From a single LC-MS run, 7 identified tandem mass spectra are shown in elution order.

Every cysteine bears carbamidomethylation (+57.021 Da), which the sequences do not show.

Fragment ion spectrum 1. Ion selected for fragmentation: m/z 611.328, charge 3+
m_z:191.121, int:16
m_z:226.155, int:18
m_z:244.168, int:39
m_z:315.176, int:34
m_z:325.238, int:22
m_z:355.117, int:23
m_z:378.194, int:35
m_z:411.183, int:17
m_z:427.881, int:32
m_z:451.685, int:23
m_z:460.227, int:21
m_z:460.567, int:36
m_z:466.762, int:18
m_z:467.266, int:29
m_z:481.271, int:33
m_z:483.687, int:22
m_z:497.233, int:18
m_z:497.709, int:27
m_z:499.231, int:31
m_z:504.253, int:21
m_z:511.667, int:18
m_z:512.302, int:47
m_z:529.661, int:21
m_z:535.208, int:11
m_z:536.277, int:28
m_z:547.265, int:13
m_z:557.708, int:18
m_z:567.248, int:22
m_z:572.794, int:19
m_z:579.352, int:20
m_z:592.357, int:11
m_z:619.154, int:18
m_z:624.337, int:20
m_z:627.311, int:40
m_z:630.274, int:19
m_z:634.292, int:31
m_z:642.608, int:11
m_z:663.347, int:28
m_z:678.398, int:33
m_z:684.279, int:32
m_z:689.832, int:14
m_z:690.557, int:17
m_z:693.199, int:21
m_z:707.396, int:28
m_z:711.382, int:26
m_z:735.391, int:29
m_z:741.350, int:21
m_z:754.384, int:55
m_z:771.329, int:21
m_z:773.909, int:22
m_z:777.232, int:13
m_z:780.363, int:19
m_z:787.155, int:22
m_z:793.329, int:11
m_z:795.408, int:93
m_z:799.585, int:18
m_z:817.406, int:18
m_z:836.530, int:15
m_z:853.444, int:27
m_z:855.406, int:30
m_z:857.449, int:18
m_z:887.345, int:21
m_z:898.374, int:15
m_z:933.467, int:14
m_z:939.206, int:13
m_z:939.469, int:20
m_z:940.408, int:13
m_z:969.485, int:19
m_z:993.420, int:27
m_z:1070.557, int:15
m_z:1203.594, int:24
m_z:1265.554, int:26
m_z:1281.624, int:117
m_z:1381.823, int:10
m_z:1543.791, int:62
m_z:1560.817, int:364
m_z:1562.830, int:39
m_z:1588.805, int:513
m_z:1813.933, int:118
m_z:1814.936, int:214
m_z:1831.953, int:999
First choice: TGRPVENENQRPPLPK, fairly confident, 90%
Mods: none
Marked peaks: 226.155 is y2-H2O, 244.168 is y2, 315.176 is b3, 466.762 is y8-NH3^2, 499.231 is b9^2, 689.832 is b12^2, 754.384 is b7, 857.449 is y15-NH3^2, 1281.624 is b11, 1560.817 is a14, 1588.805 is b14

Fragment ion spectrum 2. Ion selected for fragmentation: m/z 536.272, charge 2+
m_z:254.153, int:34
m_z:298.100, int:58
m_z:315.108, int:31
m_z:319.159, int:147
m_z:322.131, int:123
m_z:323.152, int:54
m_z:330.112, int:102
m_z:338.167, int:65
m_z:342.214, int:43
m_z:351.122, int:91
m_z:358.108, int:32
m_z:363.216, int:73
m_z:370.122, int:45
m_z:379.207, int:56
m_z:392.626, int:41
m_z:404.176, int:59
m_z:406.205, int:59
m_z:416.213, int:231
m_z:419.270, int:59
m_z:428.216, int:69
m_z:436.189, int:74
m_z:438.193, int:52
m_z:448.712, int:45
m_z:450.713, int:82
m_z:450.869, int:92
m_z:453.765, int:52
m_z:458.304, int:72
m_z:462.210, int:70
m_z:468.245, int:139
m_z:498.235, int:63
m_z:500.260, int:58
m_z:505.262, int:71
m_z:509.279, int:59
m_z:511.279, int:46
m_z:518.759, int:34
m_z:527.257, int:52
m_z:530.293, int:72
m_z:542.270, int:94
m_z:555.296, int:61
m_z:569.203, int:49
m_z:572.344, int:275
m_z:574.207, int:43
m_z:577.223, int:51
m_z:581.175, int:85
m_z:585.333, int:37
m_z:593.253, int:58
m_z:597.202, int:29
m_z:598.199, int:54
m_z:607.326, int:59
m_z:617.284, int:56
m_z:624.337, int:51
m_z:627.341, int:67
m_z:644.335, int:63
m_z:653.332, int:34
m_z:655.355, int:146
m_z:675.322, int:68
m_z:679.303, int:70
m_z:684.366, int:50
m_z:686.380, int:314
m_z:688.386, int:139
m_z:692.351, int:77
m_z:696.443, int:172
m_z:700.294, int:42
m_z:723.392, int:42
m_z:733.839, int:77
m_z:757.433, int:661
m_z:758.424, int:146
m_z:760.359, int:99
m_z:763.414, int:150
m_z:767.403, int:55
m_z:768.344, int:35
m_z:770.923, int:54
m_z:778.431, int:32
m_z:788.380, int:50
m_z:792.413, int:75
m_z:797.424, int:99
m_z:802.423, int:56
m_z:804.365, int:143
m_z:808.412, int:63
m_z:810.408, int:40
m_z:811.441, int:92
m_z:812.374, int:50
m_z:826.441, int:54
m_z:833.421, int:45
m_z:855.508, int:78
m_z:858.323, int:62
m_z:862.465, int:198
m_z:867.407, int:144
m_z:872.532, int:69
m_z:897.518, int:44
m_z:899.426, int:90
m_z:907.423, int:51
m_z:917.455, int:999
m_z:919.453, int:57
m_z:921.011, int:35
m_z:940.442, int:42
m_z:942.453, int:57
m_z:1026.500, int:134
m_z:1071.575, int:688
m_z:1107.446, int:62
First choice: GPCANNVRAI, confident, 98%
Mods: only the fixed ones
Marked peaks: 315.108 is b3, 342.214 is y3-NH3, 450.713 is y8-NH3^2, 458.304 is y4, 462.210 is b9-NH3^2, 527.257 is parent-H2O^2, 572.344 is y5, 597.202 is b6-NH3, 686.380 is y6, 757.433 is y7, 917.455 is y8, 940.442 is b9

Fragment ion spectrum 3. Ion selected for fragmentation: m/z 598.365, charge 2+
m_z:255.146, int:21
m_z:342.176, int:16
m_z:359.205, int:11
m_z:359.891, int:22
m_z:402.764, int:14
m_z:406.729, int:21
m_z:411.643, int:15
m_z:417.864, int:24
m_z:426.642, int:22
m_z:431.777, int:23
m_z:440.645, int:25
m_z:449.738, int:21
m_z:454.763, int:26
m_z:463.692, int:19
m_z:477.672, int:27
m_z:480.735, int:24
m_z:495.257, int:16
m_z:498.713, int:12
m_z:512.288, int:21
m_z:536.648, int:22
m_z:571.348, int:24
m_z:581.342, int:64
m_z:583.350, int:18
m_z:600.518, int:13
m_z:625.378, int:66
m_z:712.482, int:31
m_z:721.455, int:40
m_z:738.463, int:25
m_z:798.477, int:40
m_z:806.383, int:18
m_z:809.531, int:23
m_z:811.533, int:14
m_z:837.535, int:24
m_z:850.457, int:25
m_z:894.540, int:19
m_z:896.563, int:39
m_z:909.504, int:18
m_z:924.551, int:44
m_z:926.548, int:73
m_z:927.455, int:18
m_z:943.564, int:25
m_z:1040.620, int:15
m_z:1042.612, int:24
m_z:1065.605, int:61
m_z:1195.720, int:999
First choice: IRQGGLLVSPR, confident, 99%
Mods: none
Marked peaks: 255.146 is y2-NH3, 342.176 is y3-NH3, 359.205 is y3, 454.763 is y9-H2O^2, 512.288 is b5, 571.348 is y5, 625.378 is b6, 738.463 is b7, 798.477 is y8, 809.531 is a8, 837.535 is b8, 896.563 is a9, 909.504 is y9-NH3, 924.551 is b9, 926.548 is y9, 1065.605 is y10-NH3, 1195.720 is parent

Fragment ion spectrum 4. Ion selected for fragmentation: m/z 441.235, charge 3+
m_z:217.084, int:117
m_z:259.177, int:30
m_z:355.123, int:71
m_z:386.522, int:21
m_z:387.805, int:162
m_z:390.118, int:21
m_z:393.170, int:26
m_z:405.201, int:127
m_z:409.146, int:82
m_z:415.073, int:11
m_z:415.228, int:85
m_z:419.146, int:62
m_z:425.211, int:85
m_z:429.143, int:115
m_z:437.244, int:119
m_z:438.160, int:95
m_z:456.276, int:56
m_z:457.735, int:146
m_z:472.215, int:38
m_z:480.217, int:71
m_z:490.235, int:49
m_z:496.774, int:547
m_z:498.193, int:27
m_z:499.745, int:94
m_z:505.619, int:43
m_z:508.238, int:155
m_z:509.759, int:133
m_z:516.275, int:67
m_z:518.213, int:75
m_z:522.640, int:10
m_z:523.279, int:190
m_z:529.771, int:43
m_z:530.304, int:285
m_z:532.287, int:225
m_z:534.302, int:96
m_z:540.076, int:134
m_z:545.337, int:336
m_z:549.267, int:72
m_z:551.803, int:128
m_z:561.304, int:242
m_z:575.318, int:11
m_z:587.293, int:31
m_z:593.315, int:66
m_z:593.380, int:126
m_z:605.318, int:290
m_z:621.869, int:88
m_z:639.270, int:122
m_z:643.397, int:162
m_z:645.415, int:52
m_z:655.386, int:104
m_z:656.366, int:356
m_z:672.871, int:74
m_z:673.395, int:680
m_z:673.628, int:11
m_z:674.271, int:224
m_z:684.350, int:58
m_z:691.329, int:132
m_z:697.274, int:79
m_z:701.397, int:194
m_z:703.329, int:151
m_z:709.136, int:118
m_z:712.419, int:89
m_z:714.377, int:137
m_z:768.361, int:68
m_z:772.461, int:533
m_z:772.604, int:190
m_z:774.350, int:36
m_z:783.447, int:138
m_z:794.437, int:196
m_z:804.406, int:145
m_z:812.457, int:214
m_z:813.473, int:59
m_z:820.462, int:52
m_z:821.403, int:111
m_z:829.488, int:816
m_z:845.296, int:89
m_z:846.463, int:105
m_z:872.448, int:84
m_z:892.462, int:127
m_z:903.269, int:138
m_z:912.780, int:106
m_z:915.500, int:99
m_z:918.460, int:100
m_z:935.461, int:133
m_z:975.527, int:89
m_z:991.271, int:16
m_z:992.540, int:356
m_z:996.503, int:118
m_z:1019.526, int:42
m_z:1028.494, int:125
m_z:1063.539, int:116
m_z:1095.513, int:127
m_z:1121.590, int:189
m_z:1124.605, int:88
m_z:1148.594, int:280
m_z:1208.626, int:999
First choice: LSEYGVQLREK, confident, 99%
Mods: none
Marked peaks: 415.228 is y3-NH3, 496.774 is y8^2, 545.337 is y4, 561.304 is y9^2, 655.386 is y5-H2O, 656.366 is y5-NH3, 673.395 is y5, 772.461 is y6, 812.457 is y7-NH3, 829.488 is y7, 872.448 is b8-H2O, 975.527 is y8-NH3, 992.540 is y8, 1121.590 is y9, 1208.626 is y10

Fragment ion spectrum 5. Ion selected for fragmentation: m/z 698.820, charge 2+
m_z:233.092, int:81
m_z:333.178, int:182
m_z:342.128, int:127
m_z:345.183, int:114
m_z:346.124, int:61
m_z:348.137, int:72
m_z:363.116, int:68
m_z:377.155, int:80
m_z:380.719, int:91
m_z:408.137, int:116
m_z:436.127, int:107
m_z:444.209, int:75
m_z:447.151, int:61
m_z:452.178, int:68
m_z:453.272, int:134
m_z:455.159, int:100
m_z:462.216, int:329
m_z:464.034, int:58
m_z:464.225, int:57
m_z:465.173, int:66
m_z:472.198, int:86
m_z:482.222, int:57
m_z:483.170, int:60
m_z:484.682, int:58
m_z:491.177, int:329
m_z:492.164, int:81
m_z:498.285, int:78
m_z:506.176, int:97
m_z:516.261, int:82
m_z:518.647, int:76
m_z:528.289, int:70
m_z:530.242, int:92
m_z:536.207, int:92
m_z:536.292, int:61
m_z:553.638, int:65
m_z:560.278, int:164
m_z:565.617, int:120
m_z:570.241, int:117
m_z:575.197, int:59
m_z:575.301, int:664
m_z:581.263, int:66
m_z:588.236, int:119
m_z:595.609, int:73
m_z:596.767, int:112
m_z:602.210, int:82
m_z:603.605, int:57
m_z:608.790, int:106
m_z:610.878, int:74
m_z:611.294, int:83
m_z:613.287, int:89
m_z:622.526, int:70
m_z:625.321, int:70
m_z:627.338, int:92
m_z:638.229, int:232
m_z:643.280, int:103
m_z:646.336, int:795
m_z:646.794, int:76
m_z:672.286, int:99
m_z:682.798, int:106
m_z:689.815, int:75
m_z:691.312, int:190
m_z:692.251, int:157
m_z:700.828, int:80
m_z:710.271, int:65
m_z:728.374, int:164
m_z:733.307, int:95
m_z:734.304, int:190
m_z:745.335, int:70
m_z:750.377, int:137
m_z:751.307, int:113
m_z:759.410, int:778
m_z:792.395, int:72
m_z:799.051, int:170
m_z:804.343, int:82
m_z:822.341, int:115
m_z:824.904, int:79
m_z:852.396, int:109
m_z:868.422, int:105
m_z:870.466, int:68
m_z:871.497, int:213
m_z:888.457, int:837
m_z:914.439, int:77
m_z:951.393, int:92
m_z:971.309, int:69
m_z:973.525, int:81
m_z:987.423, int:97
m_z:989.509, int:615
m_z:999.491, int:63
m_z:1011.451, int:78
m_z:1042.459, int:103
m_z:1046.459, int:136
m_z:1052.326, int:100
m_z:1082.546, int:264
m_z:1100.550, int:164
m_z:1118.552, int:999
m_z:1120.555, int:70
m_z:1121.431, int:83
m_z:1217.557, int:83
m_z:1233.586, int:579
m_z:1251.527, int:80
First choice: YDETELAIEADK, confident, 99%
Mods: none
Marked peaks: 333.178 is y3, 346.124 is int(DET), 408.137 is b3, 444.209 is y4-H2O, 462.216 is y4, 491.177 is b4-H2O, 575.301 is y5, 608.790 is y11-NH3^2, 638.229 is b5, 646.336 is y6, 689.815 is parent-H2O^2, 733.307 is b6-H2O, 751.307 is b6, 759.410 is y7, 804.343 is b7-H2O, 822.341 is b7, 870.466 is y8-H2O, 888.457 is y8, 989.509 is y9, 1046.459 is b9-H2O, 1100.550 is y10-H2O, 1118.552 is y10, 1233.586 is y11

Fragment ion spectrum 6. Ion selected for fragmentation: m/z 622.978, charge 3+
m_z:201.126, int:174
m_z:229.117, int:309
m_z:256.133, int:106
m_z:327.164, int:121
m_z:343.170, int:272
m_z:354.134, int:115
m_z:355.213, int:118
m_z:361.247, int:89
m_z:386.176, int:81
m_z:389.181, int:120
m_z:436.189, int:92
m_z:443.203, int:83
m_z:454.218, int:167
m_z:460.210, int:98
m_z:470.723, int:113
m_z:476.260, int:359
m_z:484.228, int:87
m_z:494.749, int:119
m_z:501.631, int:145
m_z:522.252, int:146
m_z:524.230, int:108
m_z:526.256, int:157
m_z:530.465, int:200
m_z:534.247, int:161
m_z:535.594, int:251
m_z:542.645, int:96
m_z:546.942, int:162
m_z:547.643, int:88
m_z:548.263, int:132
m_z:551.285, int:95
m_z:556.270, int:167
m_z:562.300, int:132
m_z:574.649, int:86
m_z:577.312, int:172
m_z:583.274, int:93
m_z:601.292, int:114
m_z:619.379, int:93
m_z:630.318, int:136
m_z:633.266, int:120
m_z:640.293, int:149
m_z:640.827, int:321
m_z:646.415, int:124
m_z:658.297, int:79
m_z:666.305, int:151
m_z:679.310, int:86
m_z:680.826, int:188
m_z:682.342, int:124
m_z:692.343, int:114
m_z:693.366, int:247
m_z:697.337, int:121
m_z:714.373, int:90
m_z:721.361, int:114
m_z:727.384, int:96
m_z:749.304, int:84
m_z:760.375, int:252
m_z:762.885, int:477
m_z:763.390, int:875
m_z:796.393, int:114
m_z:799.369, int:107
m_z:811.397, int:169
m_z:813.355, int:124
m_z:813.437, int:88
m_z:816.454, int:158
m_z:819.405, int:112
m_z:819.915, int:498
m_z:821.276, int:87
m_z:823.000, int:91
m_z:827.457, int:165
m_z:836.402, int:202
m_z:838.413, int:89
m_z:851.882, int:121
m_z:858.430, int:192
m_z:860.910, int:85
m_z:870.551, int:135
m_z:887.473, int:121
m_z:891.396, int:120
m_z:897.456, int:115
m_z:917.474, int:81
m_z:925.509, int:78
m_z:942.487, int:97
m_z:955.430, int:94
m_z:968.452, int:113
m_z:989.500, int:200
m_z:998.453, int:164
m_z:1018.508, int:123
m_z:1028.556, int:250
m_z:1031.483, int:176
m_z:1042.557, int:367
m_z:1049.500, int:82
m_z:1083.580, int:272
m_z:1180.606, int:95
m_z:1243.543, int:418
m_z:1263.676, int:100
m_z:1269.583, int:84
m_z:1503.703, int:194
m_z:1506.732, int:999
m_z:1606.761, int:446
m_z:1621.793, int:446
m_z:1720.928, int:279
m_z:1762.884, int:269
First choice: DINPFTHGSAIHTDITK, confident, 99%
Mods: none
Marked peaks: 201.126 is a2, 229.117 is b2, 361.247 is y3, 476.260 is y4, 546.942 is y15^3, 577.312 is y5, 640.827 is y12^2, 697.337 is y6-NH3, 714.373 is y6, 762.885 is y14^2, 763.390 is y14^2 isotope, 811.397 is y15-NH3^2, 819.915 is y15^2, 827.457 is y7, 860.910 is b16^2, 1042.557 is y10, 1506.732 is y14-H2O, 1621.793 is y15-NH3

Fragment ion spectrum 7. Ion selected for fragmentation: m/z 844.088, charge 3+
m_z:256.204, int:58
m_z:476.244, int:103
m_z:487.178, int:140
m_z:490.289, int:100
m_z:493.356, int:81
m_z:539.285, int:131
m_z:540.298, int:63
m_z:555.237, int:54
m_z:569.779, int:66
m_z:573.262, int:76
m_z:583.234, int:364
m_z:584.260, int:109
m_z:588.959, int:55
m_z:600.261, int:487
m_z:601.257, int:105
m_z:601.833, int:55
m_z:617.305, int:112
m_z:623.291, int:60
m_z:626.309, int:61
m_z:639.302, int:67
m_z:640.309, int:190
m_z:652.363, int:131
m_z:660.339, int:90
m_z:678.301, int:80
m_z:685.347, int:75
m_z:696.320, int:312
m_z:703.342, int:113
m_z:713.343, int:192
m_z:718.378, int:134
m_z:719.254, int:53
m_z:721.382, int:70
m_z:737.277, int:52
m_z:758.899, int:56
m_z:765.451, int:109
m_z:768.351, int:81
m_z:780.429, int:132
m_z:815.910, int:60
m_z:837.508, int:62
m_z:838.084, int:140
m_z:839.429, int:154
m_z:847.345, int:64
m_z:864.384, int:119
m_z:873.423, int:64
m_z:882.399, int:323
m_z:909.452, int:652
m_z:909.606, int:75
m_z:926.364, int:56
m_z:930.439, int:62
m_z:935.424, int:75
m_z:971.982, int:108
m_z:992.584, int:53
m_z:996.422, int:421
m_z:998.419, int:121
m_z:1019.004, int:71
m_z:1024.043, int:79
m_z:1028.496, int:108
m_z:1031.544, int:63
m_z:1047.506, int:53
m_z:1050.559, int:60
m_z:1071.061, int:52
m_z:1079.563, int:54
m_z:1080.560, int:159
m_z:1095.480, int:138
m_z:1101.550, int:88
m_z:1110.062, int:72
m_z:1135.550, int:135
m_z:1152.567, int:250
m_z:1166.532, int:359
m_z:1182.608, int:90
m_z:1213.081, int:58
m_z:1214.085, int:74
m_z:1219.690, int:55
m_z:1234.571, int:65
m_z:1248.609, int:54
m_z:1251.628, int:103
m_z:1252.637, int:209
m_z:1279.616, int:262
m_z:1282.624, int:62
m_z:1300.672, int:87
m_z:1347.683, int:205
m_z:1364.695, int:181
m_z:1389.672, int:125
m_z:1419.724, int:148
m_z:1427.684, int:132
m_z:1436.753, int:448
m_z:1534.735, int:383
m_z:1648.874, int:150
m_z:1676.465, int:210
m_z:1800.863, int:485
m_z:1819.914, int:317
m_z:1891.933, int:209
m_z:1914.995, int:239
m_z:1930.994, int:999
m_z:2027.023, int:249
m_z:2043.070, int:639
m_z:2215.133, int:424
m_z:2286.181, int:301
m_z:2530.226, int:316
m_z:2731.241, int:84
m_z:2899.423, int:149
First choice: DEAGNIIPDRAVLAVNNEYTNNK, confident, 99%
Mods: none
Marked peaks: 476.244 is y4, 487.178 is b5, 583.234 is b6-NH3, 600.261 is b6, 617.305 is b12-H2O^2, 626.309 is b12^2, 639.302 is y5, 640.309 is y11^2, 685.347 is a7, 696.320 is b7-NH3, 713.343 is b7, 718.378 is b14^2, 758.899 is b15-H2O^2, 768.351 is y6, 838.084 is parent-H2O^3, 864.384 is y7-H2O, 882.399 is y7, 909.452 is y16^2, 996.422 is y8, 1019.004 is b19-H2O^2, 1071.061 is y19-NH3^2, 1079.563 is y19^2, 1135.550 is b21^2, 1152.567 is b11, 1166.532 is y10, 1251.628 is b12, 1279.616 is y11, 1347.683 is b13-NH3, 1364.695 is b13, 1648.874 is b16, 1800.863 is y16-NH3, 1891.933 is b18, 1930.994 is y17, 2027.023 is y18-NH3, 2215.133 is y20, 2286.181 is y21, 2530.226 is parent

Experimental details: Digest: trypsin. Mass spectrometer used: timsTOF Pro.